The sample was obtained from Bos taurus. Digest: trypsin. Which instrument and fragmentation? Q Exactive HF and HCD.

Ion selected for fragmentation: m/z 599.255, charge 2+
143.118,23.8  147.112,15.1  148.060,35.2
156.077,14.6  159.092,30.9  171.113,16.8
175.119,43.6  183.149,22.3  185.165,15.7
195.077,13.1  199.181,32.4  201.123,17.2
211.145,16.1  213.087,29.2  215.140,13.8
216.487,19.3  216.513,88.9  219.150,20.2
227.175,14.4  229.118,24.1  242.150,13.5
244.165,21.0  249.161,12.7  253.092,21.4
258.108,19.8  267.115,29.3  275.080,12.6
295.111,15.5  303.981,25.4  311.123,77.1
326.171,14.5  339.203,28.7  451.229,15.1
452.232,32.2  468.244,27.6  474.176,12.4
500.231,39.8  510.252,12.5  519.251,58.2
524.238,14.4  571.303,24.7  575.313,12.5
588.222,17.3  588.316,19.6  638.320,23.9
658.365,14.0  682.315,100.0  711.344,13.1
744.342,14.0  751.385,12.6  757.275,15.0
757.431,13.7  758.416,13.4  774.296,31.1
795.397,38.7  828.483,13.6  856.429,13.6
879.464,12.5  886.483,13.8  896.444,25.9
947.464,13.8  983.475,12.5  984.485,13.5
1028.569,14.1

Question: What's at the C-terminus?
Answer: E, glutamate.

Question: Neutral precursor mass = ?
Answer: Applying (m/z − 1.00728) × 2 yields 1196.495 Da.

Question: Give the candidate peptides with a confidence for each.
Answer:
1) NC(cam)AQNWIYE	99%

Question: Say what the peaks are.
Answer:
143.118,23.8 [?]  147.112,15.1 [?]  148.060,35.2 [y1]
156.077,14.6 [?]  159.092,30.9 [immonium W]  171.113,16.8 [?]
175.119,43.6 [?]  183.149,22.3 [?]  185.165,15.7 [?]
195.077,13.1 [?]  199.181,32.4 [?]  201.123,17.2 [?]
211.145,16.1 [?]  213.087,29.2 [?]  215.140,13.8 [?]
216.487,19.3 [?]  216.513,88.9 [?]  219.150,20.2 [?]
227.175,14.4 [?]  229.118,24.1 [?]  242.150,13.5 [?]
244.165,21.0 [?]  249.161,12.7 [?]  253.092,21.4 [?]
258.108,19.8 [?]  267.115,29.3 [?]  275.080,12.6 [b2]
295.111,15.5 [?]  303.981,25.4 [?]  311.123,77.1 [y2]
326.171,14.5 [?]  339.203,28.7 [?]  451.229,15.1 [?]
452.232,32.2 [?]  468.244,27.6 [?]  474.176,12.4 [b4]
500.231,39.8 [?]  510.252,12.5 [?]  519.251,58.2 [?]
524.238,14.4 [?]  571.303,24.7 [?]  575.313,12.5 [?]
588.222,17.3 [b5]  588.316,19.6 [?]  638.320,23.9 [?]
658.365,14.0 [?]  682.315,100.0 [?]  711.344,13.1 [?]
744.342,14.0 [?]  751.385,12.6 [?]  757.275,15.0 [b6-NH3]
757.431,13.7 [?]  758.416,13.4 [?]  774.296,31.1 [b6]
795.397,38.7 [?]  828.483,13.6 [?]  856.429,13.6 [?]
879.464,12.5 [?]  886.483,13.8 [?]  896.444,25.9 [?]
947.464,13.8 [?]  983.475,12.5 [?]  984.485,13.5 [?]
1028.569,14.1 [?]

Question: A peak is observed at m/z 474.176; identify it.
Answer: The identity of the m/z 474.176 peak is b4: the first 4 residues (NCAQ), charge 1+.

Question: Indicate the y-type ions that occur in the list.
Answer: y1 and y2.

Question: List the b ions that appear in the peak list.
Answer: b2, b4, b5 and b6.

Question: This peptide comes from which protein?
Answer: Nucleoside diphosphate kinase (NME1, A1A4N9), residues 144 to 152.